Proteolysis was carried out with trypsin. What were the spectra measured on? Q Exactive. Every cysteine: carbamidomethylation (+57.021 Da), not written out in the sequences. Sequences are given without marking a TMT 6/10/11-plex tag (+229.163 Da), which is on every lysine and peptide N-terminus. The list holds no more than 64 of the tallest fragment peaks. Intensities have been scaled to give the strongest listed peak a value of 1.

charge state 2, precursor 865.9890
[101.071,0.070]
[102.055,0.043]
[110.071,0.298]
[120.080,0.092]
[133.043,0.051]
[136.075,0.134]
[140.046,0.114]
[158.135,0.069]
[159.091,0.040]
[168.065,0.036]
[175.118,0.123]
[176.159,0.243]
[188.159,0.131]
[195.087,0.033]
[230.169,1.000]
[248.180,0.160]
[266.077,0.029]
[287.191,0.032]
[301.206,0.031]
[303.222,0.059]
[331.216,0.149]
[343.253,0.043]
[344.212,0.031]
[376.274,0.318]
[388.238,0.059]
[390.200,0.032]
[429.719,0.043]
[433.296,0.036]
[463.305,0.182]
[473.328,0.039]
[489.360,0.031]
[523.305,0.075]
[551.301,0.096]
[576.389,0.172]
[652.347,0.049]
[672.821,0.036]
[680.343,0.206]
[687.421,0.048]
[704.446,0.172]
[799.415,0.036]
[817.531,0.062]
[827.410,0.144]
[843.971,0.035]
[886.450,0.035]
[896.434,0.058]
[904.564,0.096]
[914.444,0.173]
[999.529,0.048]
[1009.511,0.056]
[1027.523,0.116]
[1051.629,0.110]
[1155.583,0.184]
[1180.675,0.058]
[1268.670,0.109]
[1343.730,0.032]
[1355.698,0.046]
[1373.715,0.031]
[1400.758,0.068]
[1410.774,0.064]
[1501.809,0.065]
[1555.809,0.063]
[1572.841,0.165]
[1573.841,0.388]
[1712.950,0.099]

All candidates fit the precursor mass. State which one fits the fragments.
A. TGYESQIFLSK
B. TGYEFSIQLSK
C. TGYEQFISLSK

B (TGYEFSIQLSK). Compare the matched b and y ions: 14 for A, 20 for B and 14 for C.

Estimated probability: 99%
What each peak is: 101.071 = Imm-Q, 102.055 = Imm-E, 120.080 = Imm-F, 136.075 = Imm-Y, 230.169 = intact tag, 303.222 = a1, 331.216 = b1, 376.274 = y1, 388.238 = b2, 463.305 = y2, 523.305 = a3, 551.301 = b3, 576.389 = y3, 652.347 = a4, 680.343 = b4, 687.421 = y4-NH3, 704.446 = y4, 799.415 = a5, 817.531 = y5, 827.410 = b5, 886.450 = a6, 896.434 = b6-H2O, 904.564 = y6, 914.444 = b6, 999.529 = a7, 1009.511 = b7-H2O, 1027.523 = b7, 1051.629 = y7, 1155.583 = b8, 1180.675 = y8, 1268.670 = b9, 1343.730 = y9, 1355.698 = b10, 1400.758 = y10